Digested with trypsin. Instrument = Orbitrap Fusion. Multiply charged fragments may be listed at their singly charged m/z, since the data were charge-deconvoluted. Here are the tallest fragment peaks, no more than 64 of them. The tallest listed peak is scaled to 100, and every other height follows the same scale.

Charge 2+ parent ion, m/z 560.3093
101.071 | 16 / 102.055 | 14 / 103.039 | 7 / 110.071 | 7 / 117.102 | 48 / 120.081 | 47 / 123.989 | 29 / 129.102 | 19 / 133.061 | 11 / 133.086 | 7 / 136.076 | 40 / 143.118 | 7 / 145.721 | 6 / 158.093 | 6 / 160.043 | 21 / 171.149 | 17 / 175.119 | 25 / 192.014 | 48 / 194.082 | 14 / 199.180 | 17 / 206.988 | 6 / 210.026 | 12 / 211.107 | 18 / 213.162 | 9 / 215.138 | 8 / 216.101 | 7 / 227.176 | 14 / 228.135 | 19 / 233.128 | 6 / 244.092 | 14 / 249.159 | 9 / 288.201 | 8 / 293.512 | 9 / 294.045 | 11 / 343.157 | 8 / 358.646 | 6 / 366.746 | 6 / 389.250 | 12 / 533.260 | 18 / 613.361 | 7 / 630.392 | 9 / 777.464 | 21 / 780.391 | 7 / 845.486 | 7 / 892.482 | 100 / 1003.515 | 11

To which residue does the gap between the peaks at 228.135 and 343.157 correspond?
The gap equals 115.022 and corresponds to aspartate (D), which has a residue mass of 115.027.

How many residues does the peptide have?
Residue count: 9.

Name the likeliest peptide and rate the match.
1) VQDFQITLR: 99%

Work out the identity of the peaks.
{"175.119": "y1", "288.201": "y2", "389.250": "y3", "630.392": "y5", "777.464": "y6", "892.482": "y7", "228.135": "b2", "343.157": "b3", "158.093": "y1-NH3", "613.361": "y5-NH3", "1003.515": "y8-NH3", "211.107": "b2-NH3", "101.071": "imm Q", "120.081": "imm F"}

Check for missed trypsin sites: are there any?
None.

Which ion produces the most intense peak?
The m/z 892.482 peak is y7, meaning the last 7 residues (DFQITLR), charge 1+.